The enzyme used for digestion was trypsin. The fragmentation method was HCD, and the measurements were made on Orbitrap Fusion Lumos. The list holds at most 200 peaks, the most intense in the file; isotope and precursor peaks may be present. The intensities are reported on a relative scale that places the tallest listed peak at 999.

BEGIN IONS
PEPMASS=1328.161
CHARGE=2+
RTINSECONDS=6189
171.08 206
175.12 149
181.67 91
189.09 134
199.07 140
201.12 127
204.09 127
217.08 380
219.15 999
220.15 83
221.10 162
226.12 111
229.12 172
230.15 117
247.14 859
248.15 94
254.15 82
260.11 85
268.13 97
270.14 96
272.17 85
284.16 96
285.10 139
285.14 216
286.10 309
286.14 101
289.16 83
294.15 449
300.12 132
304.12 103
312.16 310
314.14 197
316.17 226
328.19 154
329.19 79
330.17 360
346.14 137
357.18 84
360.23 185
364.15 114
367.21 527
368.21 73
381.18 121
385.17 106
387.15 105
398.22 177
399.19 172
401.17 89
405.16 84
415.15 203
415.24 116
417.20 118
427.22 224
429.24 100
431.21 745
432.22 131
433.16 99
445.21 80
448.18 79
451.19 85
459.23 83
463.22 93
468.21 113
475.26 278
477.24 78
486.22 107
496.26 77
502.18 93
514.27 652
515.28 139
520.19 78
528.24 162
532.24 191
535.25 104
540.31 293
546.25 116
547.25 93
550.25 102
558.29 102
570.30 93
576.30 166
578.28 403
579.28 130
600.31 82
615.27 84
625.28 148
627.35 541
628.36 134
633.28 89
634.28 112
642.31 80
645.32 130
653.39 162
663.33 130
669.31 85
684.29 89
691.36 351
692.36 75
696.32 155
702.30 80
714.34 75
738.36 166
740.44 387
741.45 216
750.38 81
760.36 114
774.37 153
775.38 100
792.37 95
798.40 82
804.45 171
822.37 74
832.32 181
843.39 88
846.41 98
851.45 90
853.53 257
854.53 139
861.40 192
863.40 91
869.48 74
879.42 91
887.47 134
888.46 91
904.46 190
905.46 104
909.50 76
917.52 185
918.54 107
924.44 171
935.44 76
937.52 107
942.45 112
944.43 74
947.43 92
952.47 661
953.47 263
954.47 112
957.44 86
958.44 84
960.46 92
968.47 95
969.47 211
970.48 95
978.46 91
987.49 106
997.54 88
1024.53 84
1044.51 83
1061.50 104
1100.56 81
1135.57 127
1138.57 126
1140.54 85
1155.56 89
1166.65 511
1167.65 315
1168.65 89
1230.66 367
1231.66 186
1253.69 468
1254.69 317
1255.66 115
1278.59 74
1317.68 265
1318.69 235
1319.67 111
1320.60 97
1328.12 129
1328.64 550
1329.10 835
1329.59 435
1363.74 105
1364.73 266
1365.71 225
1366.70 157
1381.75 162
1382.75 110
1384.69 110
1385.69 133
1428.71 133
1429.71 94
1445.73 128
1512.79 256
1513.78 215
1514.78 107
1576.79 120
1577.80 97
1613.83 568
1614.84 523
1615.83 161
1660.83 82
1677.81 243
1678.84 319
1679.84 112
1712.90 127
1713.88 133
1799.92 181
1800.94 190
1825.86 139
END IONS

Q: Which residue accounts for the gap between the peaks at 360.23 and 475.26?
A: The residue matching the gap of 115.03 is aspartate (D), residue mass 115.03.

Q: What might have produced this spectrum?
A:
#1 FVLDTSESVTMQSPTDILLFHM[Oxidation]K (high, 99%)

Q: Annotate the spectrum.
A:
294.15,y2
431.21,y3
578.28,y4
691.36,y5
804.45,y6
917.52,y7
1230.66,y10
1317.68,y11
1445.73,y12
1576.79,y13
1677.81,y14
247.14,b2
360.23,b3
475.26,b4
576.30,b5
663.33,b6
792.37,b7
879.42,b8
230.15,y2-CH4SO
367.21,y3-CH4SO
514.27,y4-CH4SO
740.44,y6-CH4SO
853.53,y7-CH4SO
1166.65,y10-CH4SO
1253.69,y11-CH4SO
1381.75,y12-CH4SO
1428.71,y12-NH3
1512.79,y13-CH4SO
1613.83,y14-CH4SO
1712.90,y15-CH4SO
558.29,b5-H2O
645.32,b6-H2O
774.37,b7-H2O
861.40,b8-H2O
960.46,b9-H2O
1061.50,b10-H2O
1320.60,b12-H2O
219.15,a2
268.13,SPT-H2O internal
286.10,DTS-H2O internal
286.14,SPT internal
304.12,DTS internal
312.16,LDT-H2O internal
314.14,PTD internal
328.19,VLD internal
330.17,LDT internal
398.22,LFH internal
405.16,TSES internal
427.22,PTDI internal
448.18,TMQS internal
540.31,PTDIL internal
653.39,PTDILL internal
220.15,a2 13C
248.15,b2 13C
329.19,VLD internal 13C
368.21,y3-CH4SO 13C
515.28,y4-CH4SO 13C
579.28,y4 13C
692.36,y5 13C
741.45,y6-CH4SO 13C
775.38,b7-H2O 13C
854.53,y7-CH4SO 13C
1167.65,y10-CH4SO 13C
1168.65,y10-CH4SO 13C2
1231.66,y10 13C
1254.69,y11-CH4SO 13C
1318.69,y11 13C
1382.75,y12-CH4SO 13C
1429.71,y12-NH3 13C
1513.78,y13-CH4SO 13C
1514.78,y13-CH4SO 13C2
1577.80,y13 13C
1614.84,y14-CH4SO 13C
1615.83,y14-CH4SO 13C2

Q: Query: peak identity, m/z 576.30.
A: m/z 576.30 is assigned as b5, that is, the first 5 residues (FVLDT), charge 1+.

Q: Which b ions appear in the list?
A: b2, b3, b4, b5, b6, b7 and b8.